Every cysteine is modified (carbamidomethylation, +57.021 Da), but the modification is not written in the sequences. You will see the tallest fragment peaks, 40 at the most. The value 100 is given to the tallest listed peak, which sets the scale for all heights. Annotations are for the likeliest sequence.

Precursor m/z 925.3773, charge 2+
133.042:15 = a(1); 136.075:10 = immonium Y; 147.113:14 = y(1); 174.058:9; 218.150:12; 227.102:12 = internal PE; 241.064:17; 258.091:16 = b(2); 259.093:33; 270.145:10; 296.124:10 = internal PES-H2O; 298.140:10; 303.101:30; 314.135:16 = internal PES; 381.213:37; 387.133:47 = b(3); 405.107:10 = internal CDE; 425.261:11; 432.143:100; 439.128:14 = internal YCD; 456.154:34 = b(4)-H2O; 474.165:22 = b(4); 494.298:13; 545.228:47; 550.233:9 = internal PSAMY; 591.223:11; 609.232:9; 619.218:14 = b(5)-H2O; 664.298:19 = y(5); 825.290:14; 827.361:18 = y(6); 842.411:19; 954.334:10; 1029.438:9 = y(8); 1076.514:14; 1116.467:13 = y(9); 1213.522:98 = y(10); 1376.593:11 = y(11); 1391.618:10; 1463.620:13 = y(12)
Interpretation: CPESYPSAMYCDELK - secure, 99%
Modified residues: only the fixed ones
Calculated monoisotopic mass: 1848.7369 Da
Matched intensity: 51%
Protein: Lumican (LUM, P51884)
Order taken from the database: C1-P2, A8-M9, C11-L14

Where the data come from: Sample species: Homo sapiens. Sample details: clinical group: histologically normal; time: adult; material: urinary bladder; extract: basic reversed-phase peptide fractionation; method: basic reversed-phase fractionation, LTQ Orbitrap Elite; fraction: 22. The technique used to fragment the peptides was HCD.